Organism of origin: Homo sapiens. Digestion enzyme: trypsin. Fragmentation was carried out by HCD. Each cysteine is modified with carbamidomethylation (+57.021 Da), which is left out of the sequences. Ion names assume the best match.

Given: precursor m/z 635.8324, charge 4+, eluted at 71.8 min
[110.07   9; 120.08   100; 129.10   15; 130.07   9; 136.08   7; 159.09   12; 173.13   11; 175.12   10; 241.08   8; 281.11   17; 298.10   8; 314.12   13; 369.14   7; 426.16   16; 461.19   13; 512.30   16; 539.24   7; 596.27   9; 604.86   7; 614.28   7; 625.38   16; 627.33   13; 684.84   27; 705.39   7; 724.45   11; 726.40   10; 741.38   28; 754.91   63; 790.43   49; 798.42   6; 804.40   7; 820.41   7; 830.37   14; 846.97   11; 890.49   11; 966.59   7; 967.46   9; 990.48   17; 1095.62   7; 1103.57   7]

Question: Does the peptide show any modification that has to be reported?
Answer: No modification to report.

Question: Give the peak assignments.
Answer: 110.07 -> Imm-H, 120.08 -> Imm-F, 175.12 -> y1, 241.08 -> b2-H2O, 298.10 -> b3-H2O, 369.14 -> b4-H2O, 426.16 -> b5-H2O, 512.30 -> y4, 539.24 -> b6-H2O, 596.27 -> b7-H2O, 604.86 -> y10²⁺, 614.28 -> b7, 625.38 -> y5, 724.45 -> y6, 726.40 -> y13²⁺, 754.91 -> y14²⁺, 790.43 -> y15²⁺, 830.37 -> b9-H2O, 846.97 -> y16²⁺, 890.49 -> y17²⁺, 966.59 -> y8, 1095.62 -> y9

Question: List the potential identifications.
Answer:
- EEGAGLGFSLAGGADLENKVITVHR	99%

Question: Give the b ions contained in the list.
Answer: b7.